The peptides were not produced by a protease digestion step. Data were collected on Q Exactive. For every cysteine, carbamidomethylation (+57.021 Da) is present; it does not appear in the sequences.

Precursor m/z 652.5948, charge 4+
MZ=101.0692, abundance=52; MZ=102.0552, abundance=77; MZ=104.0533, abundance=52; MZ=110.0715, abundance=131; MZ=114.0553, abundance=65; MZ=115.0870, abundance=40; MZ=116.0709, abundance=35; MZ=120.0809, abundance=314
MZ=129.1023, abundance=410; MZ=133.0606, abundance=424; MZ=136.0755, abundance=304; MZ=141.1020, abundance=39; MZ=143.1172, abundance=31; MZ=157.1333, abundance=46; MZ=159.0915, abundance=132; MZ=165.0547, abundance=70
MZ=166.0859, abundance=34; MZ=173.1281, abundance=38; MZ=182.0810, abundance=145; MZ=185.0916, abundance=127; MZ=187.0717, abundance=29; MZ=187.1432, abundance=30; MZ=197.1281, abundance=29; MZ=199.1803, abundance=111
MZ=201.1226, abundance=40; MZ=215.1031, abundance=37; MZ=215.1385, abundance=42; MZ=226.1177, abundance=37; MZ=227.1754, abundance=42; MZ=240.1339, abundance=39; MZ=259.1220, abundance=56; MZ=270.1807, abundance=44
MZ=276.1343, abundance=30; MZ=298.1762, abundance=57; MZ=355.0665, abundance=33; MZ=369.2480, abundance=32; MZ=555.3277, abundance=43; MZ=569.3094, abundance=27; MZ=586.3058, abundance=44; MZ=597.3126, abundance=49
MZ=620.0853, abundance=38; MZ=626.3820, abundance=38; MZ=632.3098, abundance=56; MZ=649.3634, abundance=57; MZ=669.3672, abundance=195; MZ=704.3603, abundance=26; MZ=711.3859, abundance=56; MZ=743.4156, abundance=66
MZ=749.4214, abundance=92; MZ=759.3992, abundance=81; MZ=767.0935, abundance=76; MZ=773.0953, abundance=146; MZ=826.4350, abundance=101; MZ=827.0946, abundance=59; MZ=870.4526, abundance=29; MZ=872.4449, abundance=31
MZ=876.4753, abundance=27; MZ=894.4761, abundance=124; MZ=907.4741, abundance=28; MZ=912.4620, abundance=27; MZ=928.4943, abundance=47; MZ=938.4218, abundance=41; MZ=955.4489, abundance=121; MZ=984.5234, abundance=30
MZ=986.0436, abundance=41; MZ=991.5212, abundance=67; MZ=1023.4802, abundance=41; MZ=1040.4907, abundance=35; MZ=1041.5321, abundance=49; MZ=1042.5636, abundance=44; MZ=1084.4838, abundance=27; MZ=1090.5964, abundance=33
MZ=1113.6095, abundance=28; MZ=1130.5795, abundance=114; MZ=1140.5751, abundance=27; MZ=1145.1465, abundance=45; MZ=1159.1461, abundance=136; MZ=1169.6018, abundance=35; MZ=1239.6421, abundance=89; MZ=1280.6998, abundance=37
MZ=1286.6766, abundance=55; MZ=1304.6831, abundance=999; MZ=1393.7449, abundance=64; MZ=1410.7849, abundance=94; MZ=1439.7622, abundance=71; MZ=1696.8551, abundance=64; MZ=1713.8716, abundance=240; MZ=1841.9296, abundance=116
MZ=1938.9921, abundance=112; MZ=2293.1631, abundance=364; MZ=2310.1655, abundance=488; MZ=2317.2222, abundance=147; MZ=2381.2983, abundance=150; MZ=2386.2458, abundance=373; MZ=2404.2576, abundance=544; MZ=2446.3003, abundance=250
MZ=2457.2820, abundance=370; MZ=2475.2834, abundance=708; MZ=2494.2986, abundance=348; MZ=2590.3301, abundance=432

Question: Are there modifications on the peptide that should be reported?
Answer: Yes. Modification list: acetylation on the N-terminus.

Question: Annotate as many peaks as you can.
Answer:
| m/z | ion |
|---|---|
| 133.0606 | y1 +N |
| 632.3098 | y6 |
| 955.4489 | y8 +WH |
| 1084.4838 | y9 +E |
| 1713.8716 | y14 |
| 1841.9296 | y15 +Q |
| 1938.9921 | y16 +P |
| 2310.1655 | y19 +TRN |
| 2494.2986 | y21 +AL |
| 114.0553 | b1 +[Acetyl]-A |
| 185.0916 | b2 +A |
| 298.1762 | b3 +L |
| 555.3277 | b5 +TR |
| 669.3672 | b6 +N |
| 894.4761 | b8 +PQ |
| 1041.5321 | b9 +F |
| 1169.6018 | b10 +Q |
| 1410.7849 | b12 +KL |
| 711.3859 | b17+++ |
| 2317.2222 | b19 +AN |
| 2404.2576 | b20 +S |
| 2475.2834 | b21 +A |
| 187.0717 | y2-NH3 |
| 938.4218 | y8-NH3 |
| 1696.8551 | y14-NH3 |
| 912.4620 | y15-H2O++ |
| 2293.1631 | y19-NH3 |
| 876.4753 | b8-H2O |
| 1393.7449 | b12-NH3 |
| 2386.2458 | b20-H2O |
| 2457.2820 | b21-H2O |
| 270.1807 | a3 |
| 187.1432 | internal-LT-CO |
| 197.1281 | internal-LT-H2O |
| 199.1803 | internal-LL-CO |
| 215.1385 | internal-LT |
| 226.1177 | internal-PQ |
| 227.1754 | internal-LL |
| 276.1343 | internal-QF |
| 101.0692 | imm Q |
| 102.0552 | imm E |
| 110.0715 | imm H |
| 120.0809 | imm F |
| 159.0915 | imm W |

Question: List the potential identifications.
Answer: [Acetyl]-AALTRNPQFQKLLEWHRANSAN
Estimated confidence: 99%
Also possible: none close

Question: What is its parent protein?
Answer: Glucose-6-phosphate isomerase (Gpi, P06745), residues 2 to 23 (other genes whose proteins hold it: 1).

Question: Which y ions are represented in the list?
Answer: y1, y6, y8, y9, y14, y15, y16, y19 and y21.

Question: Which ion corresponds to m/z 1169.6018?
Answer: Ion: b10. m/z: 1169.6018. Corresponds to the first 10 residues (AALTRNPQFQ), charge 1+.

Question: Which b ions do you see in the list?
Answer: b1, b2, b3, b5, b6, b8, b9, b10, b12, b17, b19, b20 and b21.